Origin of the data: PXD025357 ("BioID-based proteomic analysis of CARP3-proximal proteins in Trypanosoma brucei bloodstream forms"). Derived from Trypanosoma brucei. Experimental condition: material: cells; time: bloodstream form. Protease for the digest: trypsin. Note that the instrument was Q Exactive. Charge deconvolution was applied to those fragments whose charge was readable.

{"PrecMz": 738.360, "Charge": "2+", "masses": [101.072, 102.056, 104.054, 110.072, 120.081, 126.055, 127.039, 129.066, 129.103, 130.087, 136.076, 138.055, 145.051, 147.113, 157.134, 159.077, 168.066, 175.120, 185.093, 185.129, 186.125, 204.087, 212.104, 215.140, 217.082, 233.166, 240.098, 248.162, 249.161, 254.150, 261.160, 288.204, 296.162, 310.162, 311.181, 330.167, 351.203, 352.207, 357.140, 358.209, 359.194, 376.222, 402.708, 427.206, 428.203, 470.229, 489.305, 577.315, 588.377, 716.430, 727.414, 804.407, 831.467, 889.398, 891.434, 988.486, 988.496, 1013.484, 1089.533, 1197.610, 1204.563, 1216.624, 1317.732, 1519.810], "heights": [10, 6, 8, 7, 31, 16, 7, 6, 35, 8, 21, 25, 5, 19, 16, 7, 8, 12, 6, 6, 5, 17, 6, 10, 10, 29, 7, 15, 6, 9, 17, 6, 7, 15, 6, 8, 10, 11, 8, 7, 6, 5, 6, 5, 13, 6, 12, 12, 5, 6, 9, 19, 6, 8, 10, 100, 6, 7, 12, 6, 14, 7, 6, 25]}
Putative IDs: {"GTIDTPSPNFEAAR": "very strong, 99%"}
Molecular formula: C63H98N18O23
Theoretical neutral mass: 1474.7052 Da
Explained intensity: 31%
Bonds covered: 7 of 13
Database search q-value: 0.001
Protein: Dynein heavy chain, putative (30J2.85, Q585U4)
Location: 376-389
Measured neutral mass: 1474.705 Da
Fragment ions:
102.056,imm. E
120.081,imm. F
159.077,b2
175.120,y1
254.150,b3-18
330.167,internal TID
402.708,y7^2
470.229,b5-18
804.407,y7
891.434,y8
988.486,y9
1089.533,y10
1204.563,y11